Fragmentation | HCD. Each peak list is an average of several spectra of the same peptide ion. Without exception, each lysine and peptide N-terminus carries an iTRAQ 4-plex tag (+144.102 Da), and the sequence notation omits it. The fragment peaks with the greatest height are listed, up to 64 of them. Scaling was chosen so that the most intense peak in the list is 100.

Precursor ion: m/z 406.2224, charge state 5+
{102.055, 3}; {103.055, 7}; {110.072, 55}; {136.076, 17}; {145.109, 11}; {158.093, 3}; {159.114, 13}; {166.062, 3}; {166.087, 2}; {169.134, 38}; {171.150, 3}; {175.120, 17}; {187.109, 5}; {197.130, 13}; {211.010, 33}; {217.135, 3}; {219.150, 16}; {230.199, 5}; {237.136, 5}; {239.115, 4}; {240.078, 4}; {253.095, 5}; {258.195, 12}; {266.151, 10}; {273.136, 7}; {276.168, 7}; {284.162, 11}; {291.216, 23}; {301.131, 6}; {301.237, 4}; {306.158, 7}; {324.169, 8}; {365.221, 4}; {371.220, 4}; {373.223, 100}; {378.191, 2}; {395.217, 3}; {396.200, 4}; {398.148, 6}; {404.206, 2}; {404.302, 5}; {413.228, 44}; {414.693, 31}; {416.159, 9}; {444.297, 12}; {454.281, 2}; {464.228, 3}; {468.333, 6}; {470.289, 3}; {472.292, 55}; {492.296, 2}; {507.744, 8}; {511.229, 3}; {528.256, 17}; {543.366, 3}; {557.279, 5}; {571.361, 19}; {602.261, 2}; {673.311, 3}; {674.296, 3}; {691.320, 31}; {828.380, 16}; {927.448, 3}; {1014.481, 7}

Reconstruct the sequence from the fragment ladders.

Charge 5+ and m/z 406.2224 put the neutral mass of the precursor at 2026.076 Da.

y ladder as read from the C-terminus, with water plus a proton (19.018) as the base:
y1 175.120: +156.102 = R
y2 276.168: +101.048 = T
y3 413.228: +137.060 = H
y4 528.256: +115.028 = D
y5 691.320: +163.064 = Y
y6 828.380: +137.060 = H
y7 927.448: +99.068 = V
y8 1014.481: +87.033 = S
The whole peptide (MH+) lies 1012.60 above the last y ion, matching a gap that this step does not resolve

Reading from the N-terminal end, the b series starts at a proton (1.007):
b1 258.195: +257.188 = L/I with the terminal +144.10
b2 373.223: +115.028 = D
b3 472.292: +99.069 = V
b4 571.361: +99.069 = V

Joining the ladders at b 571.361 and y 1014.481: 442.25 = a gap that this step does not resolve

So far the sequence reads LDVV<442.25>SVHYDHTR, with masses in place of the unread parts. L is written for L/I.

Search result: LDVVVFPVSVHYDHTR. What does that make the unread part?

The gap of 442.25 is VFPV, calculated 442.258.
Peptide mass: 2026.076 Da (calculated).

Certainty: 99%
Ion assignments: y1 = 175.120; y2 = 276.168; y3 = 413.228; y4 = 528.256; y5 = 691.320; y6 = 828.380; y6++ = 414.693; y7 = 927.448; y7++ = 464.228; y8 = 1014.481; y8++ = 507.744; y9++ = 557.279; y10+++ = 404.206; b1 = 258.195; b2 = 373.223; b3 = 472.292; b4 = 571.361; y1-NH3 = 158.093; y3-H2O = 395.217; y3-NH3 = 396.200; y4-NH3 = 511.229; y5-H2O = 673.311; y5-NH3 = 674.296; b3-H2O = 454.281; a1 = 230.199; a3 = 444.297; a4 = 543.366; internal VS-CO = 159.114; internal PV-CO = 169.134; internal VS = 187.109; internal PV = 197.130; internal VH = 237.136; internal HT = 239.115; internal DH = 253.095; internal PVS-H2O = 266.151; internal HY-CO = 273.136; internal PVS = 284.162; internal HY = 301.131; internal SVH-H2O = 306.158; internal SVH = 324.169; internal HYD = 416.159; imm. H = 110.072; imm. Y = 136.076; tag ion = 145.109